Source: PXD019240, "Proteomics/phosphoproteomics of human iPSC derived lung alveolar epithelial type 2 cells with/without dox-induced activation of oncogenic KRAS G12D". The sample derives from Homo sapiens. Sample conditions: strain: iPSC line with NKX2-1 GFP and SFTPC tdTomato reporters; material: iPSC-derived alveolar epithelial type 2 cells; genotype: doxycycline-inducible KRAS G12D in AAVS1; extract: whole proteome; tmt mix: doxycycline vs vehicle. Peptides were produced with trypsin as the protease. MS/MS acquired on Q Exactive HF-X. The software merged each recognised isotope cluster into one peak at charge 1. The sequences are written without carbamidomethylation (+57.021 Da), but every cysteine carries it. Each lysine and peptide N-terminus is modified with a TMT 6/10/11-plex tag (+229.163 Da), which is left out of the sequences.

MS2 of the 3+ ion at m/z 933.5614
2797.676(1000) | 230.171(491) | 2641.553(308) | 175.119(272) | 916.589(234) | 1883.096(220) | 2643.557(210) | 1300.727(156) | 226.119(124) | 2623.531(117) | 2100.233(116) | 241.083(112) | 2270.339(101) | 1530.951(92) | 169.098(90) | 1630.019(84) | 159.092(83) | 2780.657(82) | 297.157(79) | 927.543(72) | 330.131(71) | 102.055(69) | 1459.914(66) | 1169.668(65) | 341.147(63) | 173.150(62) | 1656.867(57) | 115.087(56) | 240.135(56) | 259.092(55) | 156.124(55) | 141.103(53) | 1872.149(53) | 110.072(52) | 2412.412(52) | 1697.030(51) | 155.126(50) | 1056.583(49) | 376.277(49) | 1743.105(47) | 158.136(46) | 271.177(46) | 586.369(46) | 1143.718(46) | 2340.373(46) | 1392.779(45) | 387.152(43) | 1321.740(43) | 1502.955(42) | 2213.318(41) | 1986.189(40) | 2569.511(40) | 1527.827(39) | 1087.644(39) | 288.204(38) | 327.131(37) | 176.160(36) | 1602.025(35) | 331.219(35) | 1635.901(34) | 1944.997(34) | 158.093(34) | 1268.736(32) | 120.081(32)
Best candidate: TKLDGEKAVLENNLGAAVLR (very high, 99%)
Monoisotopic mass: 2797.6634 Da; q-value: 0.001; Protein match: Methionine adenosyltransferase 2 subunit beta (MAT2B, Q9NZL9); Position in protein: 162-181; Taxon: Homo sapiens; Neutral mass: 2797.662 Da; Order not fixed by the main ion series: K2-D4, G5-E6
Peak annotations: y1 (175.119), y2 (288.204), y6 (586.369), y9 (927.543), y10 (1056.583), y11 (1169.668), y12 (1268.736), y14 (1697.030), y16 (1883.096), b1 (331.219), b4 (916.589), b7 (1459.914), b8 (1530.951), b9 (1630.019), b10 (1743.105), b11 (1872.149), b12 (1986.189), b13 (2100.233), b14 (2213.318), b15 (2270.339), b17 (2412.412), y1-NH3 (158.093), y2-NH3 (271.177), a8 (1502.955), a9 (1602.025), E immonium (102.055), whole tag (230.171)